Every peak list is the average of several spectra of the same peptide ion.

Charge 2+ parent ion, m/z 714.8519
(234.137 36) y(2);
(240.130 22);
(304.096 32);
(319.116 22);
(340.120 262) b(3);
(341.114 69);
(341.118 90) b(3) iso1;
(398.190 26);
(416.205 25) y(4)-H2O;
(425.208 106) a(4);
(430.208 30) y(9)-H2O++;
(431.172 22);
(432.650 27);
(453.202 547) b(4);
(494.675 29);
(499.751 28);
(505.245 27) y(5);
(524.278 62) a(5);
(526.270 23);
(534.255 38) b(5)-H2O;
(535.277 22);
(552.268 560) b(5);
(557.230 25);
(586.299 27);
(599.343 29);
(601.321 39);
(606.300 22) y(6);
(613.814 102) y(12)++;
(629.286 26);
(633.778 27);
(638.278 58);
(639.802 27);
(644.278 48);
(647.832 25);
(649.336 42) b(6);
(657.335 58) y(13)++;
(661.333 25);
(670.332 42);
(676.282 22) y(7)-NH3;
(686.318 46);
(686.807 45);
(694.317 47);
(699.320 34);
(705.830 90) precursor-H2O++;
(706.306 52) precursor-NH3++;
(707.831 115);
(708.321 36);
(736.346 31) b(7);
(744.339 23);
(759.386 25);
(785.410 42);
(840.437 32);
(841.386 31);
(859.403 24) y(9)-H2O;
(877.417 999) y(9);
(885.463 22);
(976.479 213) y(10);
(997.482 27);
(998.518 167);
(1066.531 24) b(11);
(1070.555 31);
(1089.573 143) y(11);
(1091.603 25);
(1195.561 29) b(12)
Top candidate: DSHLVPSSTAAESK
Confidence: confident
Other contenders: none found
Order taken from the database: S13-K14

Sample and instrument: Source organism: Zea mays. Fragmentation type: CID.